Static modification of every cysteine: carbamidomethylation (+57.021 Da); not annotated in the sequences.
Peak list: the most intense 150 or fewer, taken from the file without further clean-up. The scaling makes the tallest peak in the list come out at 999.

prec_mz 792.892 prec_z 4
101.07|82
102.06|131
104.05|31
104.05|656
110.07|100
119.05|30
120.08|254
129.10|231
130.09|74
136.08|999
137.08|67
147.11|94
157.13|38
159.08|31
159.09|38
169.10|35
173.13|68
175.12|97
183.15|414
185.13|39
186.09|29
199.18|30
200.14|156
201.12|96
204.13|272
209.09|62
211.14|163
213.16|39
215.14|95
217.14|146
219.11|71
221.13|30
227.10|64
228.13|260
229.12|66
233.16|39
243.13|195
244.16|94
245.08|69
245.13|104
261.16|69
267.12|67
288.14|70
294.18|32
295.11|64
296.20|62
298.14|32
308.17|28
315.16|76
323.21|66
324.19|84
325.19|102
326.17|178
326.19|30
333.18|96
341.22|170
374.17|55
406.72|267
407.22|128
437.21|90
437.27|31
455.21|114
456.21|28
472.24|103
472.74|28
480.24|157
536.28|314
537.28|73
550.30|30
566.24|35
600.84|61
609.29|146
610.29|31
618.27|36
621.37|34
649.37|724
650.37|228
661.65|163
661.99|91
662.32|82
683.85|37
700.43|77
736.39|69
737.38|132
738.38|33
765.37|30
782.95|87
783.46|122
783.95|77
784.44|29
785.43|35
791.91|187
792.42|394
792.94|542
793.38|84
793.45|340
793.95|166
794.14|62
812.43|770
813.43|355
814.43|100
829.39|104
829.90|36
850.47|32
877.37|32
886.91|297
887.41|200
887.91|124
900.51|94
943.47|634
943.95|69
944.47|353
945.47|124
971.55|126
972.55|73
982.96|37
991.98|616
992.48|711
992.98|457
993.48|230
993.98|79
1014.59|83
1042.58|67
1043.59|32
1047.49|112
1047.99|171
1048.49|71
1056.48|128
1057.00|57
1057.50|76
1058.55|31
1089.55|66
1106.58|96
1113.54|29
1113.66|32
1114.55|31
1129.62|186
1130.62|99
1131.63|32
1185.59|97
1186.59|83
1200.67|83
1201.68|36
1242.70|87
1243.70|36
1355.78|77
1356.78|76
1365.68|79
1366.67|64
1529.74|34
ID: HGLEVIYMIEPIDEYCVQQLKEFEGK isolated at M+1 (very likely, 90%)
Elemental formula: C143H219N33O44S2
Monoisotopic mass: 3166.5355 Da
Bonds covered: 18 of 25
Measured neutral mass: 3167.539 Da (M+1 peak)
Fragment annotation: 101.07 -> imm Q, 102.06 -> imm E, 104.05 -> imm M, 110.07 -> imm H, 120.08 -> imm F, 129.10 -> y1-H2O, 130.09 -> y1-NH3, 136.08 -> imm Y, 137.08 -> imm Y iso1, 147.11 -> y1, 183.15 -> internal PI-CO, 200.14 -> internal VQ-CO, 201.12 -> internal EV-CO, 204.13 -> y2, 209.09 -> internal EP-H2O, 211.14 -> internal PI, 213.16 -> internal VI, 215.14 -> internal LE-CO, 217.14 -> internal MI-CO, 219.11 -> b4++, 227.10 -> internal EP, 228.13 -> internal VQ, 229.12 -> internal EV, 243.13 -> internal LE, 245.08 -> internal DE, 245.13 -> internal MI, 267.12 -> internal YM-CO, 295.11 -> internal YM, 308.17 -> b3, 315.16 -> y3-H2O, 325.19 -> b6++, 326.17 -> internal PID, 333.18 -> y3, 374.17 -> internal MIE, 406.72 -> b7++, 407.22 -> b7++ iso1, 437.21 -> b4, 455.21 -> internal EPID, 456.21 -> internal EPID iso1, 472.24 -> b8++, 472.74 -> b8++ iso1, 480.24 -> y4, 536.28 -> b5, 537.28 -> b5 iso1, 609.29 -> y5, 610.29 -> y5 iso1, 618.27 -> internal PIDEY, 621.37 -> a6, 649.37 -> b6, 650.37 -> b6 iso1, 661.65 -> y16+++, 661.99 -> y16+++ iso1, 662.32 -> y16+++ iso2, 737.38 -> y6, 738.38 -> y6 iso1, 812.43 -> b7, 813.43 -> b7 iso1, 814.43 -> b7 iso2, 829.39 -> y13++, 829.90 -> y13++ iso1, 850.47 -> y7, 886.91 -> y14++, 887.41 -> y14++ iso1, 887.91 -> y14++ iso2, 943.47 -> b8, 944.47 -> b8 iso1, 945.47 -> b8 iso2, 991.98 -> y16++, 992.48 -> y16++ iso1, 992.98 -> y16++ iso2, 993.48 -> y16++ iso3, 1047.49 -> y17-H2O++, 1047.99 -> y17-NH3++, 1048.49 -> y17-NH3++ iso1, 1089.55 -> y9-NH3, 1106.58 -> y9, 1185.59 -> b10, 1186.59 -> b10 iso1, 1365.68 -> y11, 1366.67 -> y11 iso1

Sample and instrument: This one is from Homo sapiens. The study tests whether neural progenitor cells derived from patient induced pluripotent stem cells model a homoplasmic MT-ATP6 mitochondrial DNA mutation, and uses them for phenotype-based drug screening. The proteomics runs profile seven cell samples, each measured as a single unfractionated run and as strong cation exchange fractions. Sample conditions: method: strong cation exchange fractionation; extract: strong cation exchange peptide fraction; fraction: SCX fraction X. Protein digestion was performed with trypsin. Fragmentation: HCD.